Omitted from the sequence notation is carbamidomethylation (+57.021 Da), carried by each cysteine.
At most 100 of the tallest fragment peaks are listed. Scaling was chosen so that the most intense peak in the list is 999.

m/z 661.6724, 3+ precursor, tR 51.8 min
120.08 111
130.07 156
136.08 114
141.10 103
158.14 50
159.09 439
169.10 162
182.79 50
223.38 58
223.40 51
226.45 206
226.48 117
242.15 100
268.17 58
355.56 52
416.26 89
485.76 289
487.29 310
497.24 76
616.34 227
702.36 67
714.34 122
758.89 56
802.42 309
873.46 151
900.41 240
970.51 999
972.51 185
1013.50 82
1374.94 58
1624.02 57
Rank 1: AGLASDAQWLPAWEAGLAR
Posterior probability: 99%
Close rivals: none found
Modifications: none; Molecular formula: C90H135N25O26; Share of listed intensity explained: 72%; Backbone bonds with an ion: 9 of 18; Cleavage: one end was not made by the enzyme
Labelled peaks: 416.26 y(4)+ | 487.29 y(5)+ | 616.34 y(6)+ | 802.42 y(7)+ | 873.46 y(8)+ | 970.51 y(9)+ | 485.76 y(9)++ | 242.15 b(3)+ | 714.34 b(8)+ | 900.41 b(9)+ | 1013.50 b(10)+ | 497.24 b(6)-H2O+ | 141.10 int(PA-CO) | 169.10 int(PA) | 159.09 imm. W

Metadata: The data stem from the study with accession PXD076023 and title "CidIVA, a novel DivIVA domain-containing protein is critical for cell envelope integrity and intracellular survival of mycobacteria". Cleavage enzyme: trypsin. How were the spectra acquired? On orbitrap, using HCD.